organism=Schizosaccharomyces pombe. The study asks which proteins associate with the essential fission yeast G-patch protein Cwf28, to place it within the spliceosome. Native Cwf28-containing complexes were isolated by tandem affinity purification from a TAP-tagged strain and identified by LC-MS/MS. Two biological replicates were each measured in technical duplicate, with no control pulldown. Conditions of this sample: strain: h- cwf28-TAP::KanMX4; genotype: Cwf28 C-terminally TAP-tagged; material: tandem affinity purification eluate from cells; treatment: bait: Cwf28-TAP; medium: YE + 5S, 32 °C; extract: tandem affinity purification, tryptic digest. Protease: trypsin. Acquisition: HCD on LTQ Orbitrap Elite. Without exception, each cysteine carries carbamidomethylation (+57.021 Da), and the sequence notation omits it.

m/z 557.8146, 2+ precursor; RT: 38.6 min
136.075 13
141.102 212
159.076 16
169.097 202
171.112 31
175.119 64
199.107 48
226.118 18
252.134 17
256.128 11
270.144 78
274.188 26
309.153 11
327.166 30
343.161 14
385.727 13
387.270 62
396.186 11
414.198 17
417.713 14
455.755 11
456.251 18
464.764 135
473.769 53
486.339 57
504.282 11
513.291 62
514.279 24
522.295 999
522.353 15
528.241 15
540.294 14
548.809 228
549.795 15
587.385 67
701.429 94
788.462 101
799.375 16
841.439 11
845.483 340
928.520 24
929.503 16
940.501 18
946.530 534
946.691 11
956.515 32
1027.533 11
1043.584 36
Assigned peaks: 141.10 = a2, 159.08 = internal TG, 169.10 = b2, 171.11 = internal PT-CO, 175.12 = y1, 199.11 = internal PT, 252.13 = b3-H2O, 256.13 = internal PTG, 270.14 = b3, 274.19 = y2, 309.15 = b4-H2O, 327.17 = b4, 343.16 = internal PTGS, 385.73 = y7-H2O++, 387.27 = y3, 396.19 = b5-H2O, 414.20 = b5, 464.76 = y9-H2O++, 473.77 = y9++, 486.34 = y4, 513.29 = y10-H2O++, 522.30 = y10++, 528.24 = b6, 548.81 = parent-H2O++, 587.39 = y5, 701.43 = y6, 788.46 = y7, 841.44 = b9, 845.48 = y8, 928.52 = y9-H2O, 929.50 = y9-NH3, 940.50 = b10, 946.53 = y9, 1043.58 = y10
Leading candidate: APTGSNTVLVR (99%)
Modified residues: none
Molecular formula: C47H83N15O16
Monoisotopic mass: 1113.6142 Da
Mass error: +0.4 ppm
Intensity explained: 94%
Bond coverage: 10 of 10
Source protein: Large ribosomal subunit protein eL18A (rpl1801, Q10192)
Measured neutral mass: 1113.615 Da
Residues whose order the peaks leave open: none